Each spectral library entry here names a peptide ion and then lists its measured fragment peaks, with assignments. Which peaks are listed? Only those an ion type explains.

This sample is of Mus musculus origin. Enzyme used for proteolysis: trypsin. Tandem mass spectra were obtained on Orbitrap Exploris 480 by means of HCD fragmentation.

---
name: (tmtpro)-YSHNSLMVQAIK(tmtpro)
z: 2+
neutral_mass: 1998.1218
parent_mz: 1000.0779
mzs: [451.322,1137.574,1006.532,468.280,1236.643,635.444,893.448,763.503,564.407,1364.702,555.313,806.416,692.372,1435.738,862.572,305.216,440.285,978.536,993.614,664.377,1193.731,569.290,1548.822,1307.776,988.523,503.771,865.454,494.765,778.420,746.476,618.825,991.567,1106.699,1208.649,875.439,1109.578,1444.829,1531.868,745.493,674.362,682.855,1336.707]
intensities: [100.0,67.5,53.5,51.7,48.9,46.4,43.2,42.5,41.5,39.6,39.0,37.8,32.9,30.0,26.9,26.3,23.6,23.5,23.0,23.0,18.2,17.5,16.0,14.3,14.2,14.1,13.0,13.0,12.4,11.6,11.2,11.1,11.1,10.9,10.2,9.4,8.9,8.3,6.8,6.3,6.3,6.1]
ion: ["y1+","b7+","b6+","b1+","b8+","y3+","b5+","y4+","y2+","b9+","b2+","b4+","b3+","b10+","y5+","whole tag","a1+","a6+","y6+","a3+","y8+","b7++","b11+","y9+","b6-H2O+","b6++","a5+","b6-H2O++","a4+","y4-NH3+","b8++","precursor-NH3++","y7+","a8+","b5-H2O+","a7+","y10+","y11+","y4-H2O+","b3-H2O+","b9++","a9+"]
Match probability: 99%